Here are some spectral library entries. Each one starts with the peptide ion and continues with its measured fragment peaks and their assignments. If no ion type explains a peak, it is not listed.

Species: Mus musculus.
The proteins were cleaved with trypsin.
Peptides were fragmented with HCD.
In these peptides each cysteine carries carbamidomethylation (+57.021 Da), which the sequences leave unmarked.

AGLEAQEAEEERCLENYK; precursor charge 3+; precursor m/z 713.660
(129.102, 100)[y1-H2O] (136.076, 81)[Y immonium]
(147.113, 73)[y1] (130.086, 48)[y1-NH3]
(884.894, 48)[y14²⁺] (242.150, 44)[b3]
(310.176, 42)[y2] (102.055, 33)[E immonium]
(101.071, 33)[a2] (329.145, 30)[int EAQ]
(311.135, 29)[int EAQ-H2O] (949.416, 27)[y15²⁺]
(840.864, 26)[y13-NH3²⁺] (720.826, 25)[y11²⁺]
(129.066, 24)[b2] (424.219, 24)[y3]
(785.348, 22)[y12²⁺] (849.376, 20)[y13²⁺]
(940.907, 18)[y15-NH3²⁺] (371.193, 18)[b4]
How sure: 0.99

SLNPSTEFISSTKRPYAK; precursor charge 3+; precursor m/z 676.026
(173.129, 100)[a2] (1037.575, 33)[y9]
(201.124, 26)[b2] (856.956, 20)[y15²⁺+i]
(129.102, 17)[y1-H2O] (147.113, 14)[y1]
(1150.661, 13)[y10] (856.455, 12)[y15²⁺]
(807.929, 9)[y14²⁺] (130.087, 9)[y1-NH3]
(1297.728, 9)[y11] (120.081, 9)[F immonium]
(415.181, 8)[int PSTE] (950.543, 8)[y8]
(649.367, 7)[y11²⁺] (185.092, 7)[int PS]
(764.915, 7)[y13²⁺+i] (478.265, 7)[y4]
(575.833, 6)[y10²⁺] (212.103, 6)[int NP]
(102.056, 6)[E immonium] (562.251, 6)[int PSTEF]
(764.413, 6)[y13²⁺] (634.367, 5)[y5]
(325.188, 5)[int LNP] (231.098, 5)[int TE]
(847.950, 5)[y15-NH3²⁺] (913.974, 5)[y16²⁺+i]
(713.887, 4)[y12²⁺] (762.460, 4)[y6]
(519.292, 4)[y9²⁺] (228.135, 4)[int LN]
(167.082, 4)[int PS-H2O] (378.167, 4)[int TEF]
(157.098, 4)[int PS-CO] (1020.553, 4)[y9-NH3]
(863.515, 4)[y7] (1426.776, 3)[y12]
(315.166, 3)[b3] (913.477, 3)[y16²⁺]
(136.076, 3)[Y immonium]
How sure: 0.99